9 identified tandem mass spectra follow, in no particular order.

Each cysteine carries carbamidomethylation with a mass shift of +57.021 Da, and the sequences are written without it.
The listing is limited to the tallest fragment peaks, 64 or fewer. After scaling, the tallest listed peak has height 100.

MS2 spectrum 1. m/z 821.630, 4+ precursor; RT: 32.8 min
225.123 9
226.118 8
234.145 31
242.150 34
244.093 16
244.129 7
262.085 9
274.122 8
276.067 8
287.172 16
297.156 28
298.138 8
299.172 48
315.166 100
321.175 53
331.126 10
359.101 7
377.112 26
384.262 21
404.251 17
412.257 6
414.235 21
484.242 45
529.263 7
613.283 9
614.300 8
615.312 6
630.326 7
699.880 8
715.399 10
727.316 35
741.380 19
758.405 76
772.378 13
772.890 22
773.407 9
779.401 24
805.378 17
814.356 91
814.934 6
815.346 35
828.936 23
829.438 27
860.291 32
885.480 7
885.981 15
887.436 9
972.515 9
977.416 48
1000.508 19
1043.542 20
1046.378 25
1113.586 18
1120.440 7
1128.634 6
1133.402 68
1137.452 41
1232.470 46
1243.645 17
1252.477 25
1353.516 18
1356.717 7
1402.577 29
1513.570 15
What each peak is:
234.145 y2
242.150 internal-QL
244.093 internal-DQ
244.129 internal-DK
262.085 internal-CT
274.122 internal-LC
276.067 internal-DC
287.172 a3
297.156 b3-H2O
298.138 b3-NH3
315.166 b3
321.175 y3
331.126 internal-SNE
359.101 internal-CTD-H2O
377.112 internal-CTD
414.235 b4
484.242 y4
529.263 b5
613.283 y5
727.316 y6
772.378 b14^2
814.356 y7
828.936 b15^2
829.438 b15^2 13C
885.480 b16^2
885.981 b16^2 13C
972.515 b9
977.416 y8
1043.542 b10
1120.440 y9-NH3
1137.452 y9
1252.477 y10
1353.516 y11
1513.570 y12
Proposed peptide: NSLVDKPFAAKEDQLLCTDCYSNEYSSK selected as M+1 (0.90)
Species: Homo sapiens | Order not fixed by the main ion series: N1-L3, K6-A9, K11-Q14, S27-K28

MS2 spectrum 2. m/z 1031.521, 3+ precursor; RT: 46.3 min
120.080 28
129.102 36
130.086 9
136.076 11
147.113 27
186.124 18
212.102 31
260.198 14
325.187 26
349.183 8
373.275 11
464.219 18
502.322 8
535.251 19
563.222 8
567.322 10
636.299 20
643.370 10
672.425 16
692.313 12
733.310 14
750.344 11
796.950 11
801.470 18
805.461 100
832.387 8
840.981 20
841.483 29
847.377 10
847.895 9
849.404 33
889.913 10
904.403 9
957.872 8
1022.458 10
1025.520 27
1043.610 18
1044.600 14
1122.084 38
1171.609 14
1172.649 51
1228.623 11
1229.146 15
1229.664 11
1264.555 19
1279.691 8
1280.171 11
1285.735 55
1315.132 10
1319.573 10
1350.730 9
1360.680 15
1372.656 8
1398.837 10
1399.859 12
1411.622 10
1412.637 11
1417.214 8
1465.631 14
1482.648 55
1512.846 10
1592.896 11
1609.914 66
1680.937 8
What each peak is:
120.080 imm(F)
129.102 y1-H2O
130.086 y1-NH3
136.076 imm(Y)
147.113 y1
186.124 internal-GK
212.102 internal-PN
260.198 y2
325.187 internal-PNI
349.183 b3
373.275 y3
464.219 b4
502.322 y4
535.251 b5
636.299 b6
643.370 y11^2
672.425 y6
733.310 b7-NH3
750.344 b7
796.950 y14-NH3^2
801.470 y7
805.461 y14^2
832.387 b8-NH3
840.981 y15^2
841.483 y15^2 13C
847.377 b17^2
849.404 b8
1025.520 precursor-NH3^3
1043.610 y9
1122.084 y21^2
1171.609 y22^2
1172.649 y10
1228.623 y23^2
1264.555 b13
1285.735 y11
1398.837 y12
1411.622 b14
1412.637 b14 13C
1465.631 b15-NH3
1482.648 b15
1512.846 y13
1592.896 y14-NH3
1609.914 y14
1680.937 y15
Proposed peptide: YGKDATNVGDEGGFAPNILENKEGLELLK selected as M+1 (0.90)
Species: Homo sapiens | Order not fixed by the main ion series: Y1-K3, G9-G13, N21-K22, G24-L25

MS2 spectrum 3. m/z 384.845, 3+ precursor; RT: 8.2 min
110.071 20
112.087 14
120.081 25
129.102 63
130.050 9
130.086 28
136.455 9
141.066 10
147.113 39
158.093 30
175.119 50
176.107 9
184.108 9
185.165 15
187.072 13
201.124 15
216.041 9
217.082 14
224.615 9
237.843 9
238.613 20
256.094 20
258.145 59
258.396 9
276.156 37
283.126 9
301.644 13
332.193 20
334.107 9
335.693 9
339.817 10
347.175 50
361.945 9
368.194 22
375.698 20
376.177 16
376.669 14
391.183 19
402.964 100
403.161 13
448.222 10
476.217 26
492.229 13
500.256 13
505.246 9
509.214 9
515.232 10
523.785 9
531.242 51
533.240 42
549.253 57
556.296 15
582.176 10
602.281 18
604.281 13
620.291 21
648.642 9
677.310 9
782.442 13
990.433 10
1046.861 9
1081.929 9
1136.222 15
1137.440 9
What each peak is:
129.102 y1-H2O
130.086 y1-NH3
147.113 y1
187.072 internal-EG
217.082 internal-TD
238.613 b4^2
258.145 y2-H2O
276.156 y2
301.644 y6-H2O^2
334.107 internal-M[Oxidation]EG
347.175 b3
391.183 y3
448.222 a4
476.217 b4
492.229 y4
505.246 a5
515.232 b5-H2O
531.242 y5-H2O
533.240 b5
549.253 y5
602.281 y6-H2O
604.281 b6
620.291 y6
677.310 y7
Proposed peptide: KAM[Oxidation]EGAGTDEK (0.99)
Species: Homo sapiens | Order not fixed by the main ion series: K1-M3

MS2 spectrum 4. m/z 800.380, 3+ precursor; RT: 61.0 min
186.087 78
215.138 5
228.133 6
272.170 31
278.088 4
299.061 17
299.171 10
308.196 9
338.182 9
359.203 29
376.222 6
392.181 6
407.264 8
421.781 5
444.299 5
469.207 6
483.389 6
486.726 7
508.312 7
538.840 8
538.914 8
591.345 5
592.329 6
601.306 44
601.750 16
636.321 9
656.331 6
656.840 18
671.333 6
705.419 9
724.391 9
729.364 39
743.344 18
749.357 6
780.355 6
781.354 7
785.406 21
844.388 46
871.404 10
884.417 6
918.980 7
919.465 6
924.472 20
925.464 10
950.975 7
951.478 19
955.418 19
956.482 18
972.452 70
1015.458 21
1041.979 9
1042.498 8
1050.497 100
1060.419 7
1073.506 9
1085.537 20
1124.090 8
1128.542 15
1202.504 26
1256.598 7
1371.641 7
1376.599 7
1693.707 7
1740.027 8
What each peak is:
186.087 b2
272.170 y2
299.171 b3
308.196 internal-IPP
359.203 y3
407.264 internal-PPLV
486.726 y9^2
508.312 internal-PPLVT
601.306 y6
705.419 b7
729.364 y7
844.388 y8
955.418 y9-NH3
972.452 y9
1041.979 y19-NH3^2
1050.497 y19^2
1085.537 y10
1376.599 y12
1693.707 y15
Proposed peptide: GQIPPLVTTDCMIQDQGNASPR selected as M+1 (0.90)
Species: Homo sapiens | Order not fixed by the main ion series: G1-Q2, P4-V7, T8-D10, C11-M12, G17-A19, P21-R22

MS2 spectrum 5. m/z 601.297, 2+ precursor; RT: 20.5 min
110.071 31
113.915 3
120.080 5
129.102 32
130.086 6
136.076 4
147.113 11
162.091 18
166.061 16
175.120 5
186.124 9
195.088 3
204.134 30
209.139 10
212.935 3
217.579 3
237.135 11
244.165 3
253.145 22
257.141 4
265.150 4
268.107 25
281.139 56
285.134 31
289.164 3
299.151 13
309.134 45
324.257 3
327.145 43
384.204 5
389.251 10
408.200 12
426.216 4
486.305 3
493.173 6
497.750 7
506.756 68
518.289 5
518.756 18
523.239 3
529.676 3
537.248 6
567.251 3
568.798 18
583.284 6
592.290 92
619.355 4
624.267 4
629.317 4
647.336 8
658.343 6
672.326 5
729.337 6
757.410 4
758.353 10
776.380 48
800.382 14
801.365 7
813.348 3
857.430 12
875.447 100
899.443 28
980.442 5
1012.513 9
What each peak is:
110.071 imm(H)
120.080 imm(F)
129.102 y1-H2O
130.086 y1-NH3
147.113 y1
162.091 a1
186.124 y2-H2O
204.134 y2
209.139 internal-HV-CO
237.135 internal-HV
299.151 a2
309.134 b2-H2O
327.145 b2
389.251 y4
408.200 b3-H2O
426.216 b3
497.750 y9-H2O^2
506.756 y9^2
518.289 y5
537.248 b4-H2O
592.290 precursor-H2O^2
647.336 y6
776.380 y7
813.348 b6
857.430 y8-H2O
875.447 y8
980.442 b8-H2O
1012.513 y9
Proposed peptide: [Acetyl]-FHVEEEGKGK (0.99)
Species: Homo sapiens | Order not fixed by the main ion series: G7-K8

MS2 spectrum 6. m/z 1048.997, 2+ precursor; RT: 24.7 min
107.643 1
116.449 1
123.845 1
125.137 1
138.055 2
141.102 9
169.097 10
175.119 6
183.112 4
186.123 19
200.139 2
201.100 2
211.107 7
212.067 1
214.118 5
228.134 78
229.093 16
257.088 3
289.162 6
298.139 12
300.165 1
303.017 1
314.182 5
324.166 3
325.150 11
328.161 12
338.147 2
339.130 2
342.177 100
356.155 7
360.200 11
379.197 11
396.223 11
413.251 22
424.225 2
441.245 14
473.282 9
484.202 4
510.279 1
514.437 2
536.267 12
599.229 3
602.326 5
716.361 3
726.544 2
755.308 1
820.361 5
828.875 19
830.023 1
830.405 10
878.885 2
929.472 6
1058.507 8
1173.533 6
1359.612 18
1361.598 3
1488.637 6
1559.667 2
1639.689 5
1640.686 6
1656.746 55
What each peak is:
141.102 internal-PA-CO
169.097 internal-PA
175.119 y1
186.123 internal-NV-CO
200.139 a2
201.100 internal-NN-CO
211.107 b2-NH3
214.118 internal-NV
228.134 b2
229.093 internal-NN
289.162 y2
298.139 internal-PAE
314.182 a3
324.166 b3-H2O
325.150 b3-NH3
328.161 internal-NNV
342.177 b3
360.200 y3
413.251 a4
424.225 b4-NH3
441.245 b4
473.282 y4
484.202 internal-PAEGE
599.229 internal-PAEGEN[Deamidated]
602.326 y5
716.361 y6
820.361 y15-NH3^2
828.875 y15^2
830.405 y7
929.472 y8
1058.507 y9
1173.533 y10
1359.612 y12
1488.637 y13
1559.667 y14
1639.689 y15-NH3
1640.686 y15-NH3 13C
1656.746 y15
Proposed peptide: INNVPAEGEN[Deamidated]EVNNELANR (0.99)
Species: Homo sapiens | Order not fixed by the main ion series: I1-N2, G8-E9

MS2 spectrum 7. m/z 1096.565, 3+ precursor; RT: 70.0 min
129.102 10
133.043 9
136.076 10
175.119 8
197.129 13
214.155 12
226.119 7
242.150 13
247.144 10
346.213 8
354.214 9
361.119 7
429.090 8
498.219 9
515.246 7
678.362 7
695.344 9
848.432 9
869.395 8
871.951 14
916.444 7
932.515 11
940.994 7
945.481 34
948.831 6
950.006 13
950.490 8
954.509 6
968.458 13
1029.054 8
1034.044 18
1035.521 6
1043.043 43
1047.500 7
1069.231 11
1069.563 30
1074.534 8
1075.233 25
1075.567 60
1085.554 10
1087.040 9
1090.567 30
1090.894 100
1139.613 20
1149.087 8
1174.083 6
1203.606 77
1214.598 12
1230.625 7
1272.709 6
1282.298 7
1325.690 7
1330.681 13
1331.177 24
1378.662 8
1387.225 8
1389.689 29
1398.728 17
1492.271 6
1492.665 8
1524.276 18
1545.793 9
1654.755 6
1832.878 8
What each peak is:
175.119 y1
214.155 a2
226.119 internal-PQ
242.150 b2
354.214 internal-PQK
498.219 b5-NH3
515.246 b5
695.344 y11^2
871.951 y14^2
940.994 b17-H2O^2
945.481 y15^2
950.006 b17^2
1034.044 b18-H2O^2
1043.043 b18^2
1075.233 precursor-CH4SO^3
1075.567 precursor-CH4SO^3 13C
1090.567 precursor-H2O^3
1090.894 precursor-NH3^3
1139.613 y10-CH4SO
1149.087 b20^2
1174.083 y19^2
1203.606 y10
1230.625 y20^2
1325.690 y11-CH4SO
1330.681 y22^2
1331.177 y22^2 13C
1387.225 y23^2
1389.689 y11
1398.728 b13
1545.793 b14
Proposed peptide: QLSDAISIIGREDFPQKWPDLLTEM[Oxidation]VNR (0.90)
Species: Homo sapiens | Order not fixed by the main ion series: Q1-L2, S3-A5, S7-I8, G10-D13, P15-K17, P19-D20, L21-N27

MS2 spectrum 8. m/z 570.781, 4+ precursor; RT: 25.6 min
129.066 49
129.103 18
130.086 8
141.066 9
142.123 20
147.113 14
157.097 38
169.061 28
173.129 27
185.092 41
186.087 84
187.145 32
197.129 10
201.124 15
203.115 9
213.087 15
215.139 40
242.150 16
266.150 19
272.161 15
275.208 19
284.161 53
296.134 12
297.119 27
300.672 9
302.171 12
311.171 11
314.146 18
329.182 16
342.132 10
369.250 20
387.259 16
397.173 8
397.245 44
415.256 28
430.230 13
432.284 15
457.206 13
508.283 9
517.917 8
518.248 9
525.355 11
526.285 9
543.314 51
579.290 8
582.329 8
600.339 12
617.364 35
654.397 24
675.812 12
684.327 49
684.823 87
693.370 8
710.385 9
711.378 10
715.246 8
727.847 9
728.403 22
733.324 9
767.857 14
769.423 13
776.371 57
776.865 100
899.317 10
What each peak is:
129.103 y1-H2O
130.086 y1-NH3
147.113 y1
157.097 internal-PS-CO
173.129 internal-SL-CO
185.092 internal-PS
186.087 internal-QG
187.145 a2
197.129 b2-H2O
201.124 internal-SL
213.087 internal-PD
215.139 b2
242.150 internal-LQ
275.208 y2
284.161 b3-H2O
302.171 b3
311.171 internal-SLQ-H2O
314.146 internal-QGQ
329.182 internal-SLQ
342.132 internal-PDE
387.259 a4
397.173 internal-PSPD
397.245 b4-H2O
415.256 b4
430.230 internal-TSLQ
518.248 y13^3
525.355 y4
526.285 b5-NH3
543.314 b5
582.329 b6-H2O
600.339 b6
654.397 y5
675.812 y11-H2O^2
684.823 y11^2
710.385 b7-H2O
711.378 b7-NH3
715.246 internal-PDEEEN[Deamidated]
728.403 b7
767.857 y13-H2O^2
769.423 y6
776.865 y13^2
Proposed peptide: ITSLQGQPSPDEEEN[Deamidated]EHLKK (0.95)
Species: Homo sapiens | Order not fixed by the main ion series: I1-T2, P8-S9, P10-E14, H17-L18

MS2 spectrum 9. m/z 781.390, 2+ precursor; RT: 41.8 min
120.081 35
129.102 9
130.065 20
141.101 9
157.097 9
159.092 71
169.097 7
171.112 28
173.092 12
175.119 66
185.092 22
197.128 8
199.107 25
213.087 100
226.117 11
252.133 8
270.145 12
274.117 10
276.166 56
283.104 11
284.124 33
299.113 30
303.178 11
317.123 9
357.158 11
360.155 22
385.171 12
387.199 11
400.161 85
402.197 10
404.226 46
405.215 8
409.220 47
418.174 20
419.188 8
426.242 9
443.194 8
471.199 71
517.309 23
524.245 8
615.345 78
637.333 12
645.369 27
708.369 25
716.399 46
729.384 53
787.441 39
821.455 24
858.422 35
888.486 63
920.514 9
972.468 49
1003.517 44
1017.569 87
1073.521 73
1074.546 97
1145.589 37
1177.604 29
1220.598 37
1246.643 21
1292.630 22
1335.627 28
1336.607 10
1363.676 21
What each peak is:
159.092 imm(W)
175.119 y1
303.178 y2
387.199 y3-NH3
404.226 y3
517.309 y4
645.369 y5
716.399 y6
787.441 y7
888.486 y8
1003.517 y9
1074.546 y10
1145.589 y11
1246.643 y12
Proposed peptide: [Acetyl]-SWTAADTAAQITQR (0.90)
Order not fixed by the main ion series: S1-W2
Probably mixed in: TPADCPVIAIDSFR/2 at m/z 781.39, with b2 199.107, b3 270.145, b4 385.171, y3 409.220, y4 524.245, y5 637.333, y6 708.369, y7 821.455, y8 920.514, y9 1017.569, y10 1177.604, y11 1292.630

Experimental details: Sample from Homo sapiens. Proteins were digested with trypsin. Precursor fragmentation: HCD.